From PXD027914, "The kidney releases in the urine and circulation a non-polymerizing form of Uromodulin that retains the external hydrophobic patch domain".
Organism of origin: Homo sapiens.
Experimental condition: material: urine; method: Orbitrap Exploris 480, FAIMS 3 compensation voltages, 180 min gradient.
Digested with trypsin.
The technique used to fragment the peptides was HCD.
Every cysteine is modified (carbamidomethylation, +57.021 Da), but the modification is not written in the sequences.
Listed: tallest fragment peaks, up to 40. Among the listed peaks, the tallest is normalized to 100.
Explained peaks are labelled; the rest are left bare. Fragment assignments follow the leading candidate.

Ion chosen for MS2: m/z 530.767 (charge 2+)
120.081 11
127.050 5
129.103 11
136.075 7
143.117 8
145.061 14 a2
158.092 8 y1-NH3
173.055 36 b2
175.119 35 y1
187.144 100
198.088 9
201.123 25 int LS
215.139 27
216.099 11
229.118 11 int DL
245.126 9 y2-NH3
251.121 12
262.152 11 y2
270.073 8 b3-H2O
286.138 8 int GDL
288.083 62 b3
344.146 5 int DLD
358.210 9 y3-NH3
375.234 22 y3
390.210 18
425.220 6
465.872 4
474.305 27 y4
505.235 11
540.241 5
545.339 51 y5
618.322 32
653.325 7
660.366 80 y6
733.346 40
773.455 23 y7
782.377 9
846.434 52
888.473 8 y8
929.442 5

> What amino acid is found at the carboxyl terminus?
R, that is, arginine.

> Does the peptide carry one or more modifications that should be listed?
Modifications to report: none.

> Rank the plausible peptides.
DGDLDAVLSR
Certainty: very high

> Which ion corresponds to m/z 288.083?
Ion: b3. m/z: 288.083. Corresponds to the first 3 residues (DGD), charge 1+.

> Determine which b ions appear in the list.
b2 and b3.

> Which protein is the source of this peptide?
Cytosolic 10-formyltetrahydrofolate dehydrogenase (ALDH1L1, O75891), residues 817 to 826.

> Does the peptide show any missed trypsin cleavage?
Zero.